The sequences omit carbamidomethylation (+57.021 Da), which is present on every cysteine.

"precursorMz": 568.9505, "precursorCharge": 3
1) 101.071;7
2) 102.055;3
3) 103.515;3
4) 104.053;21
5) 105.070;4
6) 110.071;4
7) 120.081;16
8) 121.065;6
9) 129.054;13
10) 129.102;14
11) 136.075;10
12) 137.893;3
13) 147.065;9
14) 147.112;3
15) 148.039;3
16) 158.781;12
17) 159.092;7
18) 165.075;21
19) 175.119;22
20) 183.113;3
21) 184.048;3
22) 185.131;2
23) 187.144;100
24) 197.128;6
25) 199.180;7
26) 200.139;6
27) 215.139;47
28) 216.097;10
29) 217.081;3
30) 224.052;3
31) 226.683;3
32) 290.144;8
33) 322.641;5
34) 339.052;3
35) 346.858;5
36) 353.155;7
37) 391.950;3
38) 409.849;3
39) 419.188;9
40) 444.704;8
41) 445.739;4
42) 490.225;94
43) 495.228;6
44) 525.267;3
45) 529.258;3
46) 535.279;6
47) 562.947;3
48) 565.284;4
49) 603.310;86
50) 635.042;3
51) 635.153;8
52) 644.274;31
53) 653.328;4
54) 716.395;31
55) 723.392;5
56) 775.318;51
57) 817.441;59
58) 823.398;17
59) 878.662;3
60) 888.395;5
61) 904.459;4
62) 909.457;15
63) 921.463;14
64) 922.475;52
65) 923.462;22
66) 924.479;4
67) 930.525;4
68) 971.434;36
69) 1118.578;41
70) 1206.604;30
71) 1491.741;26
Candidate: NHTYQMLTLLAEDR (almost certain)
Elemental formula: C73H117N21O24S
Monoisotopic mass: 1703.8301 Da
Precursor mass error: -0.3 ppm
Matched intensity: 60%
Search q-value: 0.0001
Source protein: FHF complex subunit HOOK-interacting protein 1B (FHIP1B, Q8N612)
Location: 71-84
Protein's organism: Homo sapiens
Observed mass: 1703.830 Da
Stretches of unproven order: N1-T3, Y4-Q5
Interpreted peaks:
101.071: imm Q
102.055: imm E
104.053: imm M
110.071: imm H
136.075: imm Y
175.119: y1
187.144: internal LT-CO
197.128: internal LT-H2O
215.139: internal LT
290.144: y2
322.641: b5++
353.155: b3
419.188: y3
444.704: b7++
490.225: y4
495.228: b8++
562.947: precursor-H2O+++
603.310: y5
644.274: b5
716.395: y6
775.318: b6
817.441: y7
888.395: b7
930.525: y8
971.434: b8-H2O

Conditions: Organism: Homo sapiens. The study identifies interaction partners of the ER protein PDZD8 and of Protrudin (ZFYVE27) to characterise an ER–late endosome membrane contact site. Endogenous proteins were immunoprecipitated from crosslinked HCT116 cells with anti-PDZD8 or anti-Protrudin antibodies, or without antibody as control, in three biological replicates each, and analysed by label-free mass spectrometry. The sample: strain: HCT116; material: cells; treatment: DSP crosslinking; extract: immunoprecipitation, on-bead tryptic digest. Protease for the digest: trypsin. The instrument in this experiment was Q Exactive Plus. Where isotope peaks gave a fragment's charge, it was converted to its singly charged m/z.